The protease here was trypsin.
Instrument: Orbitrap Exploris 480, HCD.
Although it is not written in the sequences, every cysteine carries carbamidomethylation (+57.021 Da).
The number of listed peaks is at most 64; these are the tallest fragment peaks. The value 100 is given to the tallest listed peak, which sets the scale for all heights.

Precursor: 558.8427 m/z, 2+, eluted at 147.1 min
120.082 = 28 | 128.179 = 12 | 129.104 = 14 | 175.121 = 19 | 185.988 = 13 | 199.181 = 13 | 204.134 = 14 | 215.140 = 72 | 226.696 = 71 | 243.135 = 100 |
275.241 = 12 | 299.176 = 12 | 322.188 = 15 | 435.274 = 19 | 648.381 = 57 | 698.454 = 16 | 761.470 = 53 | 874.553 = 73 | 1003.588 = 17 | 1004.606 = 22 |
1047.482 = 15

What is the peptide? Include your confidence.
LELLNVLFR
Reliability: 99%

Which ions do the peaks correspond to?
imm F 120.082
y1 175.121
a2 215.140
b2 243.135
y2 322.188
y3 435.274
y5 648.381
y6 761.470
y7 874.553
y8 1003.588

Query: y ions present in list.
y1, y2, y3, y5, y6, y7 and y8.

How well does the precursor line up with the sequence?
From the calculated m/z, 558.8424, an error of +0.5 ppm follows.

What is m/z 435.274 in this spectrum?
That peak, m/z 435.274, is y3: the last 3 residues (LFR), charge 1+.